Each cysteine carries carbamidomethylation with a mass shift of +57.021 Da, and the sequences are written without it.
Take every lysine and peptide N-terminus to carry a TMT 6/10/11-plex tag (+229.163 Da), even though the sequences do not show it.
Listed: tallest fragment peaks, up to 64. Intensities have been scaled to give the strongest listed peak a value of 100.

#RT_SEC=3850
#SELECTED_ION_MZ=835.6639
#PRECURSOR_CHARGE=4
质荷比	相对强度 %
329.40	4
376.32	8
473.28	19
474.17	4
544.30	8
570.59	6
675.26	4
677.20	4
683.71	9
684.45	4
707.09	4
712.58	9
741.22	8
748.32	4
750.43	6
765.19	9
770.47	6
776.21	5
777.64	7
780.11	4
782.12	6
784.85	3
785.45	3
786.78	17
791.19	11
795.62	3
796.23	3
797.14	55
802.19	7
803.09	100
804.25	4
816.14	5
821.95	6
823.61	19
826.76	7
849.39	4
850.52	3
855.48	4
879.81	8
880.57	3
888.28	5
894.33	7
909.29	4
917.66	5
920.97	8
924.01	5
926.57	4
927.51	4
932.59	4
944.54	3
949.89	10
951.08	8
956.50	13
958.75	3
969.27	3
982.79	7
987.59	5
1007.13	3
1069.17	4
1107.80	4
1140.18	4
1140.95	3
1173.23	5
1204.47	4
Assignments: 376.32 (y1+ +K); 473.28 (y2+ +P); 544.30 (y3+ +A); 683.71 (y11++); 712.58 (y12++ +G); 791.19 (y14++ +TG); 920.97 (y17++ +STA); 909.29 (b7+); 1204.47 (b10+ +PPT); 879.81 (b16++); 823.61 (y6-H2O+); 949.89 (b18-H2O++); 474.17 (y2+ iso1)
Potential peptides:
* AGPEGTS(+79.97)PPTPTPSTATGGPPEDSPTVAPK, low, 50%
* AGPEGTSPPT(+79.97)PTPSTATGGPPEDSPTVAPK, very low, 20%
* AGPEGT(+79.97)SPPTPTPSTATGGPPEDSPTVAPK, very low, 10%
* AGPEGTSPPTPT(+79.97)PSTATGGPPEDSPTVAPK, very low, 5%
Localization is not certain.
Protein match: Histone-lysine N-methyltransferase 2B (KMT2B, Q9UMN6)
Taxon: Homo sapiens
Observed mass: 3338.626 Da

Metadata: The sample analysed here came from Homo sapiens. Conditions of this sample: strain: HEK293T; material: cells; extract: phosphopeptide enrichment (Fe-NTA); fraction: 5. Peptides were generated by digestion with trypsin. The instrument was Orbitrap Fusion Lumos, and the fragmentation method was CID. MS2 resolution: low (0.5 m/z tolerance).